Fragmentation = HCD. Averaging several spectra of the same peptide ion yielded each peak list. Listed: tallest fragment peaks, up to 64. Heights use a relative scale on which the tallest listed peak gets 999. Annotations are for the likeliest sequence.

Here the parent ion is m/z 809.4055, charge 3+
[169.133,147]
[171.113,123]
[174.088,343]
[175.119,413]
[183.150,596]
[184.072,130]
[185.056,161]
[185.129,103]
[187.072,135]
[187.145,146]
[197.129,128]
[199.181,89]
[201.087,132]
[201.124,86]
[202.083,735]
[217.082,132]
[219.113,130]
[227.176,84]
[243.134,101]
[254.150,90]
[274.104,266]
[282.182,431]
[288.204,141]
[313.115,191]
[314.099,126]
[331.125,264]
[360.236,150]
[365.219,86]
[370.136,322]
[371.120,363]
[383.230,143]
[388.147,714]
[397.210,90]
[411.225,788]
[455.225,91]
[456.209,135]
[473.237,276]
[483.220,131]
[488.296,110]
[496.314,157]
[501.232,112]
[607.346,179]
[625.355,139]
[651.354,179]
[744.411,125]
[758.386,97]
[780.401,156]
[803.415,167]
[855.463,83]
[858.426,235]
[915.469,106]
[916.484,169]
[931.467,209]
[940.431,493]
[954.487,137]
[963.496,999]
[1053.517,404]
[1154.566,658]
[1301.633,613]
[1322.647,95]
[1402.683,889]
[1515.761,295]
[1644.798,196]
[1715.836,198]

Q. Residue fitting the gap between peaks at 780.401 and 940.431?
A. The step is 160.030; cysteine (C) with carbamidomethylation has residue mass 160.031 and matches it.

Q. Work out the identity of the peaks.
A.
m/z 175.119: y1 +R
m/z 360.236: y3 +GK
m/z 488.296: y4 +Q
m/z 651.354: y5 +Y
m/z 780.401: y6 +E
m/z 940.431: y7 +C[Carbamidomethyl]
m/z 1053.517: y8 +L
m/z 1154.566: y9 +T
m/z 1301.633: y10 +F
m/z 1402.683: y11 +T
m/z 1515.761: y12 +I
m/z 758.386: y12++
m/z 1644.798: y13 +E
m/z 1715.836: y14 +A
m/z 858.426: y14++
m/z 963.496: y16++ +PL
m/z 202.083: b2 +NS
m/z 331.125: b3 +E
m/z 388.147: b4 +G
m/z 501.232: b5 +I
m/z 954.487: y16-H2O++
m/z 184.072: b2-H2O
m/z 185.056: b2-NH3
m/z 313.115: b3-H2O
m/z 314.099: b3-NH3
m/z 370.136: b4-H2O
m/z 371.120: b4-NH3
m/z 483.220: b5-H2O
m/z 174.088: a2
m/z 473.237: a5
m/z 171.113: int(GI)
m/z 185.129: int(LA)
m/z 187.072: int(EG)
m/z 201.087: int(AE)
m/z 217.082: int(SE)
m/z 243.134: int(EI)
m/z 274.104: int(SEG)
m/z 282.182: int(PLA)
m/z 397.210: int(EGIP)
m/z 411.225: int(PLAE)
m/z 625.355: int(PLAEIT)

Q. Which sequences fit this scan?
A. {"NSEGIPLAEITFTLC[Carbamidomethyl]EYQGKR": 0.99}

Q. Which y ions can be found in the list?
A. y1, y3, y4, y5, y6, y7, y8, y9, y10, y11, y12, y13, y14 and y16.

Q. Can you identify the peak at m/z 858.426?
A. The peak at m/z 858.426 is the ion y14++, which here means the last 14 residues (AEITFTLCEYQGKR), charge 2+.